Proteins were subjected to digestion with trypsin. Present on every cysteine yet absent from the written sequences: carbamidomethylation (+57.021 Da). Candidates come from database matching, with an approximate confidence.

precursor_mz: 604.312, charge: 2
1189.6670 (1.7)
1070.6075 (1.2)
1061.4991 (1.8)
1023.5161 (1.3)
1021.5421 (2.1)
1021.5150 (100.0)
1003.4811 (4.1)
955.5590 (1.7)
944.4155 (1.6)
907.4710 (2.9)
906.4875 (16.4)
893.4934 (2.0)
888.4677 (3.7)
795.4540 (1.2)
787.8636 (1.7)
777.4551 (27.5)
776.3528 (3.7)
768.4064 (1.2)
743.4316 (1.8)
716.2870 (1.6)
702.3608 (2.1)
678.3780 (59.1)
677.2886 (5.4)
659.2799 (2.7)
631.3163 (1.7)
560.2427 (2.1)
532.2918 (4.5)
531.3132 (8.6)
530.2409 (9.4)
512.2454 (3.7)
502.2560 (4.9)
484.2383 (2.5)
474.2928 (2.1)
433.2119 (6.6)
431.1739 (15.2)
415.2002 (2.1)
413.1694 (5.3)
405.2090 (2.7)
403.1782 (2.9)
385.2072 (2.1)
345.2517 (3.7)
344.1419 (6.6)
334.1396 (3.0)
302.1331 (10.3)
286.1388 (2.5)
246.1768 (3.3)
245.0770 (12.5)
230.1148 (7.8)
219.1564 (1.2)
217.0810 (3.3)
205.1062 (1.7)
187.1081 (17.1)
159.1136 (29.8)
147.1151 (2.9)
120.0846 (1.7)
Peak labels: {"y1 +K": 147.12, "y2 +V": 246.18, "y3 +V": 345.25, "y4 +E": 474.29, "y5 +G": 531.31, "y6 +F": 678.38, "y7 +V": 777.46, "y8 +E": 906.49, "y9 +D": 1021.52, "b2 +SV": 187.11, "b3 +D": 302.13, "b4 +E": 431.17, "b5 +V": 530.24, "b10": 1061.50, "y8-H2O": 888.47, "y9-H2O 2+": 502.26, "b4-H2O": 413.17, "b9-H2O": 944.42, "a2": 159.11, "a4": 403.18, "int. DE-CO": 217.08, "int. DE": 245.08, "int. GEV": 286.14, "int. FGE": 334.14, "int. VDE": 344.14, "int. GEVV": 385.21}
Rank 1: SVDEVFGEVVK [99%]
Mods: none; Elemental formula: C54H86N12O19; Calculated mass: 1206.6132 Da; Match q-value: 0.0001; Neutral mass: 1206.609 Da; Order not shown by the fragments: S1-V2